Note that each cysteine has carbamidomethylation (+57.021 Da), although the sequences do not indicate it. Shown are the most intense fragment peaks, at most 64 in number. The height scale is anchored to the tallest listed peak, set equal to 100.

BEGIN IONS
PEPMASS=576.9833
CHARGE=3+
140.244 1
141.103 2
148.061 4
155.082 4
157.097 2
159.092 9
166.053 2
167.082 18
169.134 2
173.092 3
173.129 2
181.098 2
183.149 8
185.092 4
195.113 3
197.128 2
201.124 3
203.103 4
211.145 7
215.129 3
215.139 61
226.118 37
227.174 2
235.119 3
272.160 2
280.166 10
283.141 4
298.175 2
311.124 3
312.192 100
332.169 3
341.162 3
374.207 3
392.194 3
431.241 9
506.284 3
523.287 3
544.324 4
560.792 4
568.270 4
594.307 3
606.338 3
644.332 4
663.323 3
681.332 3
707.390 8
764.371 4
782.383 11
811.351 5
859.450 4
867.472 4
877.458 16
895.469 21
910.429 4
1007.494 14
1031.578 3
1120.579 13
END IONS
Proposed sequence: LPPHVYSTPQPSLPPV [90%]
Share of listed intensity explained: 75% | Cleavages seen: 7 of 15 | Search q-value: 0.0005 | Source protein: Protein PRRC1 (Prrc1, Q3UPH1) | Precursor neutral mass: 1727.928 Da
Peak annotations:
157.097	int(PS-CO)
167.082	int(PS-H2O)
173.129	int(SL-CO)
183.149	a2
185.092	int(PS)
195.113	int(PP)
197.128	y2-H2O
201.124	int(SL)
211.145	b2
215.139	y2
226.118	int(PQ)
235.119	int(PH)
280.166	int(PSL-H2O)
298.175	int(PSL)
312.192	y3
332.169	int(PPH)
431.241	int(PPHV)
523.287	int(PQPSL)
544.324	b5
560.792	b10 2+
594.307	int(PPHVY)
681.332	int(PPHVYS)
707.390	b6
867.472	a8
877.458	b8-H2O
895.469	b8
1120.579	b10

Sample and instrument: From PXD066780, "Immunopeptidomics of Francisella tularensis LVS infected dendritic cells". No protease digestion was performed before the peptides were measured. Spectra from Q Exactive.